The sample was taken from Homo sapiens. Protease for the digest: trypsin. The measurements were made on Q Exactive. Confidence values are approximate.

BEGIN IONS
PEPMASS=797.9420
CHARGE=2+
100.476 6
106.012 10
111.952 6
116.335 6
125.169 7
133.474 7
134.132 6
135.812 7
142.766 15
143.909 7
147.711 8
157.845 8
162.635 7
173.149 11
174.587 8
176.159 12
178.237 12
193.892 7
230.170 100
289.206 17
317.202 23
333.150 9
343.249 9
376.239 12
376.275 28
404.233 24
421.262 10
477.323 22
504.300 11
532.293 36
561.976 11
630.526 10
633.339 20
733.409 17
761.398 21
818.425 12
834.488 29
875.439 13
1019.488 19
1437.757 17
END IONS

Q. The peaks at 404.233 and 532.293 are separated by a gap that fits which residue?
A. For a gap of 128.060, the match is glutamine (Q), with residue mass 128.059.

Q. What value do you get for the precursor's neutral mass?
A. 1593.869 Da, from (m/z − 1.00728) × 2.

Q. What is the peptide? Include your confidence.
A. [TMT6plex]-SSQTQGGGSVTK[TMT6plex] (confidence 0.99)

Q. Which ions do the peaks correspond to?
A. 376.275 is y(1)+, 477.323 is y(2)+, 834.488 is y(7)+, 317.202 is b(1)+, 404.233 is b(2)+, 532.293 is b(3)+, 633.339 is b(4)+, 761.398 is b(5)+, 818.425 is b(6)+, 875.439 is b(7)+, 1019.488 is b(9)+, 289.206 is a(1)+, 376.239 is a(2)+, 504.300 is a(3)+, 230.170 is cleaved tag

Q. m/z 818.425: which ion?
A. m/z 818.425 is labelled b(6)+, which refers to the first 6 residues (SSQTQG), charge 1+.

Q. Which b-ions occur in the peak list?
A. b1, b2, b3, b4, b5, b6, b7 and b9.